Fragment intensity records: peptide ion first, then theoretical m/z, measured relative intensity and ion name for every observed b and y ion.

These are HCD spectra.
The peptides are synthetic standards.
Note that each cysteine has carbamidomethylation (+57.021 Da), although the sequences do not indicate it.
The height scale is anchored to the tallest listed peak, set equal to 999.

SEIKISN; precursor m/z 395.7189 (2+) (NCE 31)
133.061	629	y1
217.082	999	b2
220.093	370	y2
333.177	260	y3
461.272	629	y4
571.345	120	b5
574.356	809	y5

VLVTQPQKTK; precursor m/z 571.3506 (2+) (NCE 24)
147.113	70	y1
213.160	829	b2
248.160	90	y2
312.228	280	b3
376.255	50	y3
413.276	90	b4
415.740	160	y7 2+
465.274	999	y8 2+
521.816	470	y9 2+
541.334	170	b5
601.367	849	y5
729.425	150	y6
766.446	20	b7
830.473	839	y7
894.541	40	b8
929.541	799	y8
995.588	90	b9
1042.625	30	y9

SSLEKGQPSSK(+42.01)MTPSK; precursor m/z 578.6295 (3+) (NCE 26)
147.113	110	y1
175.071	240	b2
331.198	260	y3
365.690	90	b7 2+
367.199	40	y6 2+
410.715	50	y7 2+
414.217	30	b8 2+
432.245	180	y4
457.733	100	b9 2+
502.758	999	y9 2+
563.286	240	y5
586.301	40	b11 2+
659.345	160	y12 2+
702.345	40	b13 2+
723.867	350	y13 2+
730.373	579	b7
733.391	220	y6
780.409	769	y14 2+
820.423	490	y7
823.925	160	y15 2+
907.455	120	y8
914.458	40	b9
1001.490	30	b10
1004.508	260	y9

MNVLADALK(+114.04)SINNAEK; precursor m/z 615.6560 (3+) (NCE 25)
147.113	60	y1
246.091	669	b2
276.155	20	y2
345.159	350	b3
347.193	20	y3
458.243	60	b4
461.235	50	y4
509.270	230	y8 2+
529.280	30	b5
535.787	20	b9 2+
565.812	90	y9 2+
575.278	220	y5
601.330	110	y10 2+
658.844	190	y11 2+
688.362	130	y6
694.362	679	y12 2+
750.904	999	y13 2+
775.394	589	y7
800.439	899	y14 2+
828.428	50	b8
857.460	589	y15 2+
1017.532	190	y8
1130.616	40	y9
1201.654	20	y10
1387.718	20	y12

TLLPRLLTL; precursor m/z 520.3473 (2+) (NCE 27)
132.102	100	y1
215.139	679	b2
233.150	100	y2
328.223	130	b3
347.734	40	b6 2+
356.739	30	y6 2+
404.276	30	b7 2+
413.281	100	y7 2+
581.377	40	b5
694.461	90	b6
712.472	999	y6
807.545	150	b7
825.556	629	y7
908.593	90	b8
938.640	20	y8

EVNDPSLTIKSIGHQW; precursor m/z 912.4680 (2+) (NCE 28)
229.118	119	b2
333.156	169	y2
343.161	51	b3
458.188	186	b4
470.215	102	y3
527.236	203	y4
591.835	17	y10 2+
635.351	17	y11 2+
640.320	68	y5
642.273	34	b6
683.878	999	y12 2+
727.352	203	y6
741.391	119	y13 2+
746.394	85	b14 2+
755.357	68	b7
798.412	237	y14 2+
810.423	322	b15 2+
847.947	51	y15 2+
855.447	203	y7
968.531	119	y8
1069.579	237	y9
1182.663	68	y10
1184.616	34	b11
1269.695	85	y11
1297.700	34	b12
1354.721	34	b13
1366.748	390	y12
1481.775	51	y13
1491.780	85	b14
1595.818	34	y14

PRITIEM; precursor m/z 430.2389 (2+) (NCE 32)
150.058	999	y1
234.650	110	b4 2+
254.161	200	b2
291.192	20	b5 2+
367.245	70	b3
468.293	909	b4
581.377	759	b5
710.420	659	b6

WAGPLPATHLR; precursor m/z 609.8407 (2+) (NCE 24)
175.119	43	y1
258.124	183	b2
288.203	21	y2
315.145	107	b3
347.703	140	y6 2+
404.245	21	y7 2+
425.262	21	y3
452.772	150	y8 2+
481.283	999	y9 2+
516.801	150	y10 2+
525.282	140	b5
526.310	21	y4
597.347	11	y5
693.372	21	b7
694.399	634	y6
807.484	43	y7
904.536	161	y8
931.478	11	b9
961.558	387	y9
1032.595	118	y10
1044.562	11	b10

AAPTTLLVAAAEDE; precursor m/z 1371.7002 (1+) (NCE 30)
143.081	40	b2
442.230	120	b5
555.314	709	b6
668.398	869	b7
767.466	999	b8
838.503	679	b9
909.540	330	b10
980.578	130	b11

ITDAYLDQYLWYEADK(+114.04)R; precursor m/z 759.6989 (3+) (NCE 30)
175.119	90	y1
215.139	220	b2
330.166	160	b3
401.203	80	b4
417.257	460	y2
448.217	50	y6 2+
532.284	160	y3
541.257	60	y7 2+
564.266	120	b5
603.321	380	y4
677.350	60	b6
732.363	629	y5
792.377	50	b7
800.873	40	y11 2+
857.415	40	y12 2+
895.427	999	y6
920.436	140	b8
938.947	40	y13 2+
974.465	20	y14 2+
1031.979	30	y15 2+
1081.506	889	y7
1082.503	460	y16 2+
1083.499	260	b9
1194.590	310	y8
1196.583	80	b10
1357.654	110	y9
1382.663	20	b11
1485.712	30	y10
1600.739	70	y11

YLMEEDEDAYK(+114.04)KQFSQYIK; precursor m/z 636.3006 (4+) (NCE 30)
147.113	320	y1
260.197	160	y2
277.155	899	b2
408.195	70	b3
423.260	120	y3
457.243	20	y7 2+
482.930	70	y10 3+
506.609	60	y11 3+
521.290	150	y8 2+
537.238	80	b4
551.319	70	y4
626.307	50	y14 3+
638.351	290	y5
642.359	360	y9 2+
666.280	40	b5
712.336	60	y16 3+
723.891	480	y10 2+
756.016	430	y17 3+
759.409	639	y11 2+
781.307	80	b6
785.419	280	y6
816.923	639	y12 2+
881.444	420	y13 2+
913.478	220	y7
938.957	529	y14 2+
1003.479	999	y15 2+
1025.377	40	b8
1041.573	170	y8
1068.000	789	y16 2+
1133.520	70	y17 2+
1283.711	40	y9